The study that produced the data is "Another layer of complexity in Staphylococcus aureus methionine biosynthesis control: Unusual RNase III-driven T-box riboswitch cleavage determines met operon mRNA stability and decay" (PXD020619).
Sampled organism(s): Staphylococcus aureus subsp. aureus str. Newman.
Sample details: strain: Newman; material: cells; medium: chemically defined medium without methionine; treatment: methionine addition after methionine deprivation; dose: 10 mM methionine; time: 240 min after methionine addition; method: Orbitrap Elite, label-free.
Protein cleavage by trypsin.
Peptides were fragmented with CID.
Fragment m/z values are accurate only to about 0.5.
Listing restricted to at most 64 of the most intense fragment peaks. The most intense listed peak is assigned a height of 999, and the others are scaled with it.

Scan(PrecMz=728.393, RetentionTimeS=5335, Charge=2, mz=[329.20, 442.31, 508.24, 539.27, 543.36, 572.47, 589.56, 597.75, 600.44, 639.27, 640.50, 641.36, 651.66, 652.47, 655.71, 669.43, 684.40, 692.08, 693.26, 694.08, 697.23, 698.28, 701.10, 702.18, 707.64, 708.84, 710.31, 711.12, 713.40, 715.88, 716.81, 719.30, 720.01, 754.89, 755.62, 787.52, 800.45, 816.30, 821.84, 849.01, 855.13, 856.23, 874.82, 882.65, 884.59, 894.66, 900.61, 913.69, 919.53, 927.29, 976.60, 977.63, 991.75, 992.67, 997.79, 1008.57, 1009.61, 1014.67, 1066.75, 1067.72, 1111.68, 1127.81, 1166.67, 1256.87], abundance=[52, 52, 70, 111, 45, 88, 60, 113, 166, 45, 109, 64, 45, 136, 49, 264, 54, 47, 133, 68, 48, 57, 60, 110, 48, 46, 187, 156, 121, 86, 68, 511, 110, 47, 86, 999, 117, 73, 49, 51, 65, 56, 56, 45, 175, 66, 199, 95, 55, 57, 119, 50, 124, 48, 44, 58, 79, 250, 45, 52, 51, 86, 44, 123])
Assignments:
| m/z | ion |
|---|---|
| 589.56 | y5 |
| 787.52 | y7 +PT |
| 900.61 | y8 +L |
| 1014.67 | y9 +N |
| 1127.81 | y10 +L |
| 1256.87 | y11 +E |
| 693.26 | y12++ +Q |
| 329.20 | b3 +AQE |
| 442.31 | b4 +L |
| 669.43 | b6 +NL |
| 1067.72 | b10 |
| 1166.67 | b11 +V |
| 572.47 | y5-NH3 |
| 882.65 | y8-H2O |
| 539.27 | b5-NH3 |
| 652.47 | b6-NH3 |
| 719.30 | p-H2O++ |
Match: AQELNLPTSLVDR
ID confidence: 0.99
Modified residues: none
Molecular formula: C62H106N18O22
Intensity explained: 47%
Bonds covered: 9 of 12
From protein: Uncharacterized protein (NWMN_0293, A0A0H3KAM5)
Position in protein: 116-128
Protein's organism: Staphylococcus aureus
Observed mass: 1454.771 Da
Residues the ladder does not order: P7-T8, S9-L10, D12-R13